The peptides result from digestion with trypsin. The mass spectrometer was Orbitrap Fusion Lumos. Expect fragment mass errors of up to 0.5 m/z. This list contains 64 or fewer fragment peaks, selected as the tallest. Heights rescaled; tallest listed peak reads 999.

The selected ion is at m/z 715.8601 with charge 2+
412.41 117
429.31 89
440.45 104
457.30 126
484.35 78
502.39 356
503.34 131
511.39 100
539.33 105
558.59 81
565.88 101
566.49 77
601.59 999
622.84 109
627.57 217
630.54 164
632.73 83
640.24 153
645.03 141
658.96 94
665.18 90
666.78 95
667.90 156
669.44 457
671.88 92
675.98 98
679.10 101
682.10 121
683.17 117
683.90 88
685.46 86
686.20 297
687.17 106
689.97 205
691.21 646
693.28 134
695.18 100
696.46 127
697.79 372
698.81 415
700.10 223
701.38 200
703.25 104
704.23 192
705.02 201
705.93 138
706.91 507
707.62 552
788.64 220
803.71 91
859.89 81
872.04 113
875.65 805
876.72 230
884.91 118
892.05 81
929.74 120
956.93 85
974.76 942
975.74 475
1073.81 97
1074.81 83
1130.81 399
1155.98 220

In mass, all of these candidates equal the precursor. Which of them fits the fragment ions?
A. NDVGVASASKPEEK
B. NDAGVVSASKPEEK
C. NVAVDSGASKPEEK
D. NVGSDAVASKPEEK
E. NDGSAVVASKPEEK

B - NDAGVVSASKPEEK.

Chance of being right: 99%
Annotated peaks:
440.45 b5-NH3
457.30 b5
484.35 y4-H2O
502.39 y4
503.34 y4 isotope
539.33 b6-NH3
601.59 y12++
630.54 y5
696.46 b8-H2O
706.91 precursor-H2O++
788.64 y7
875.65 y8
876.72 y8 isotope
929.74 b10
974.76 y9
975.74 y9 isotope
1073.81 y10
1074.81 y10 isotope
1130.81 y11